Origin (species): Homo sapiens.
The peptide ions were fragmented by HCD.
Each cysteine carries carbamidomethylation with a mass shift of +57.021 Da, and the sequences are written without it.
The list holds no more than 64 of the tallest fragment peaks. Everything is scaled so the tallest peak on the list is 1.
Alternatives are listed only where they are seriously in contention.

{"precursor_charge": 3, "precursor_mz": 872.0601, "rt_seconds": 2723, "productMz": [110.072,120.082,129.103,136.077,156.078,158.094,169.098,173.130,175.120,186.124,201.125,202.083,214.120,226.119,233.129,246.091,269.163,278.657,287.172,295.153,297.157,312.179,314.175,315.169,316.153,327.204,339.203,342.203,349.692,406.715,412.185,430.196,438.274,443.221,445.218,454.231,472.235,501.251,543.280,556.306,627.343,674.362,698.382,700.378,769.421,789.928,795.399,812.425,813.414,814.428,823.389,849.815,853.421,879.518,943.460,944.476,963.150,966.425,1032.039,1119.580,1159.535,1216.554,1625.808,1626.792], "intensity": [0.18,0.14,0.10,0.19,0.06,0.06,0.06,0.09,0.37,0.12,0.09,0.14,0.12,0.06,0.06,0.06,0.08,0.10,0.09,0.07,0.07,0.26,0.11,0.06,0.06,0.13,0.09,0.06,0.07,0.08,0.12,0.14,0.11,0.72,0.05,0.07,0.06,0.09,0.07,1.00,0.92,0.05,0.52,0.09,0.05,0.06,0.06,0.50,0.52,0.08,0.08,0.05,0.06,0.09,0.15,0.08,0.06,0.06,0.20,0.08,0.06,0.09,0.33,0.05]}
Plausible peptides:
#1 GSLDINDGHCGTGLGSEMNAALMHR selected as M+1 (probable)
#2 GSLDIN[+0.9840]DGHCGTGLGSEMNAALMHR (outside chance)
Calculated mass: 2612.1530 Da
Matched intensity: 58%
Source protein: GRB2-related adapter protein 2 (GRAP2, O75791)
Residues: 235-259
Species: Homo sapiens
Residues whose order the peaks leave open: G1-L14, S16-E17
Peak assignments, assuming the first: [(110.072, "immonium H"), (158.094, "y1-NH3"), (173.130, "int(SL-CO)"), (175.120, "y1"), (201.125, "int(SL)"), (246.091, "int(MN)"), (278.657, "y4++"), (295.153, "y2-NH3"), (312.179, "y2"), (314.175, "y5++"), (315.169, "int(GLGS)"), (316.153, "int(SLD)"), (342.203, "int(LDI)"), (349.692, "y6++"), (406.715, "y7++"), (443.221, "y3"), (472.235, "y8++"), (556.306, "y4"), (627.343, "y5"), (698.382, "y6"), (795.399, "y7-NH3"), (812.425, "y7"), (943.460, "y8"), (1159.535, "y10"), (1216.554, "y11")]